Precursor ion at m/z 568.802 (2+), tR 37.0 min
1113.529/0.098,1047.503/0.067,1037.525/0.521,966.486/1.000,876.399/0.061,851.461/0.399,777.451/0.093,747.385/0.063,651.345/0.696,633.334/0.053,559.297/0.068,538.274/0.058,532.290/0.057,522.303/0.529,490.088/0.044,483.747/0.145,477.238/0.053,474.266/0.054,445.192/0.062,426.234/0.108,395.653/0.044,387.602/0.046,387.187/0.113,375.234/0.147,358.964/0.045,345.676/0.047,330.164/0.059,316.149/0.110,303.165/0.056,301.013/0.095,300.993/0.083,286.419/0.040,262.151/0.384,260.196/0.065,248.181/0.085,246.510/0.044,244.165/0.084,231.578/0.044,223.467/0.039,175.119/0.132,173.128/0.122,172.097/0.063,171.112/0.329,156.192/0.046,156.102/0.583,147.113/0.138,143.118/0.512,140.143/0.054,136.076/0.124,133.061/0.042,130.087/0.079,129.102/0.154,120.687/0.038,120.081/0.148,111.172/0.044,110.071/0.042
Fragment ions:
ion	m/z
imm(F)	120.081
a2	143.118
b2	171.112
y1	175.119
y2	262.151
DK[Lactyl] internal	316.149
K[Lactyl]E internal	330.164
y3	375.234
ADK[Lactyl] internal	387.187
y6++	426.234
DK[Lactyl]E internal	445.192
y7++	483.747
y4	522.303
y5-H2O	633.334
y5	651.345
y6	851.461
y7	966.486
y8	1037.525
Proposed sequence: VADK[Lactyl]EFLSR
Probability: 0.75
Measured neutral mass: 1135.589 Da

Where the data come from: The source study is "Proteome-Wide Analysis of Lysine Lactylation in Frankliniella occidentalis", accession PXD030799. Sample from Frankliniella sp. BIOUG14947-G11. Sample details: material: whole insect; extract: anti-lactyllysine immunoaffinity enrichment. Protein cleavage by trypsin. Precursors were fragmented using HCD; instrument: Q Exactive HF.